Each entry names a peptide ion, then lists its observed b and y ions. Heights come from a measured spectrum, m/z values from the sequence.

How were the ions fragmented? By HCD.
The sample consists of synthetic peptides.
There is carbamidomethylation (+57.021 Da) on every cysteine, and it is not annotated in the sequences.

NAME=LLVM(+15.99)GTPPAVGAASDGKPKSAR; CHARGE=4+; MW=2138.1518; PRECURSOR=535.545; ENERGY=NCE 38
175.119(173)(y1)  227.175(175)(b2)  246.156(24)(y2)  279.672(86)(y5(2+))
326.244(47)(b3)  333.188(92)(y3)  343.719(16)(y6(2+))  372.230(178)(y7(2+))
429.743(66)(y8(2+))  461.283(57)(y4)  471.260(104)(y15(3+))  473.259(382)(y9(2+))
503.611(151)(y16(3+))  508.778(368)(y10(2+))  530.301(17)(b5)  544.296(194)(y11(2+))
558.336(967)(y5)  572.807(999)(y12(2+))  605.312(22)(y19(3+))  622.341(222)(y13(2+))
631.348(266)(b6)  657.860(113)(y14(2+))  686.431(37)(y6)  706.386(155)(y15(2+))
728.401(83)(b7)  743.452(231)(y7)  754.913(174)(y16(2+))  858.479(102)(y8)
896.491(129)(b9)  945.511(162)(y9)  1016.548(80)(y10)  1144.607(75)(y12)
END

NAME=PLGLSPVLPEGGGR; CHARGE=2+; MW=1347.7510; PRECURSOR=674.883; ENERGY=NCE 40
175.119(278)(y1)  211.144(552)(b2)  232.140(16)(y2)  268.166(999)(b3)
289.162(30)(y3)  346.183(336)(y4)  381.250(92)(b4)  441.246(28)(y9(2+))
468.282(91)(b5)  475.226(33)(y5)  565.334(20)(b6)  572.279(481)(y6)
664.403(17)(b7)  685.363(189)(y7)  784.431(68)(y8)  881.484(808)(y9)
968.516(473)(y10)  1081.600(82)(y11)  1138.621(380)(y12)  1251.706(81)(y13)
END

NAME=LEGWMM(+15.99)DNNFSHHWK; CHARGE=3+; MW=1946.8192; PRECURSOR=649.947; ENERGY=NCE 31
147.113(244)(y1)  243.134(657)(b2)  300.155(189)(b3)  333.192(361)(y2)
470.251(358)(y3)  478.230(26)(y7(2+))  535.252(129)(y8(2+))  592.765(107)(y9(2+))
607.310(133)(y4)  666.283(357)(y10(2+))  694.342(251)(y5)  731.803(670)(y11(2+))
824.843(135)(y12(2+))  841.410(154)(y6)  853.354(999)(y13(2+))  917.875(287)(y14(2+))
955.453(125)(y7)  1069.496(217)(y8)  1184.523(218)(y9)  1331.559(87)(y10)
1462.599(47)(y11)
END

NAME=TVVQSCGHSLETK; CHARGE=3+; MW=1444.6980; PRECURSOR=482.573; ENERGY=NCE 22
147.113(15)(y1)  201.123(240)(b2)  248.160(36)(y2)  300.192(19)(b3)
466.219(11)(y8(2+))  509.735(89)(y9(2+))  573.764(128)(y10(2+))  577.319(9)(y5)
599.780(6)(b11(2+))  623.298(999)(y11(2+))  672.832(28)(y12(2+))  771.400(5)(y7)
931.430(4)(y8)  1018.462(41)(y9)
END

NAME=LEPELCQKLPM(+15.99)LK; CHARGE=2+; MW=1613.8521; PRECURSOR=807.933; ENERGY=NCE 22
147.113(4)(y1)  243.134(41)(b2)  260.197(9)(y2)  340.187(8)(b3)
469.229(8)(b4)  504.285(129)(y4)  573.822(31)(y9(2+))  582.313(14)(b5)
617.369(35)(y5)  686.870(999)(y11(2+))  734.881(24)(b12(2+))  745.464(15)(y6)
751.391(36)(y12(2+))  870.403(10)(b7)  873.523(14)(y7)  998.498(17)(b8)
1033.553(40)(y8)  1111.582(91)(b9)  1146.637(17)(y9)  1372.733(29)(y11)
END

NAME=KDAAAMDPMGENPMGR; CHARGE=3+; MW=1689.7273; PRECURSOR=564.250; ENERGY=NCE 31
175.119(190)(y1)  230.620(103)(y4(2+))  232.140(75)(y2)  244.129(59)(b2)
287.642(25)(y5(2+))  315.166(29)(b3)  352.158(48)(b7(2+))  352.163(48)(y6(2+))
363.181(29)(y3)  386.203(67)(b4)  400.684(188)(b8(2+))  457.241(144)(b5)
460.234(568)(y4)  466.204(16)(b9(2+))  494.715(262)(b10(2+))  494.721(262)(y9(2+))
552.234(64)(y10(2+))  574.277(341)(y5)  588.281(182)(b6)  703.308(899)(b7)
703.319(899)(y6)  760.341(999)(y7)  800.361(139)(b8)  891.381(142)(y8)
931.401(87)(b9)  988.423(162)(b10)  988.434(162)(y9)  1117.465(24)(b11)
END